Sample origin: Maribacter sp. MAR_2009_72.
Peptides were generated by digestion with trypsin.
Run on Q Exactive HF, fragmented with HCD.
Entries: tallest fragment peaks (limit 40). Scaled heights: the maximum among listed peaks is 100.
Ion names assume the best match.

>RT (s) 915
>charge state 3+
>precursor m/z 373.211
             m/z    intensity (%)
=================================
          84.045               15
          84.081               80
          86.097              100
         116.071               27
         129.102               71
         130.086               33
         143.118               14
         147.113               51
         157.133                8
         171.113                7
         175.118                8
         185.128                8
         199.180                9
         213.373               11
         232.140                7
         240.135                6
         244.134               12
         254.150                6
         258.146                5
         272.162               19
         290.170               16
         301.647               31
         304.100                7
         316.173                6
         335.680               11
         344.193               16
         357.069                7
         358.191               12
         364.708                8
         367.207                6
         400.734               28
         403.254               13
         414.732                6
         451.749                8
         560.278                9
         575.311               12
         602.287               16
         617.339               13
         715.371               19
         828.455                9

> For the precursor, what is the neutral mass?
Applying (m/z − 1.00728) × 3 yields 1116.611 Da.

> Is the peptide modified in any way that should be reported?
The answer is yes: methylation on E8.

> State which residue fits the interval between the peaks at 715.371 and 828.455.
Gap: 113.084 | Match: leucine or isoleucine (L/I) | Residue mass: 113.084

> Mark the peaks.
m/z 147.113: y1
m/z 290.170: y2
m/z 403.254: y3
m/z 451.749: y7^2
m/z 244.134: b4^2
m/z 602.287: b5
m/z 301.647: b5^2
m/z 715.371: b6
m/z 358.191: b6^2
m/z 828.455: b7
m/z 414.732: b7^2
m/z 129.102: y1-18
m/z 130.086: y1-17
m/z 272.162: y2-18
m/z 367.207: parent-18^3
m/z 84.081: immonium K-17
m/z 86.097: immonium L/I

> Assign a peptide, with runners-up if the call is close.
SKRDDLIE[Methyl]K
Assignment confidence: 0.90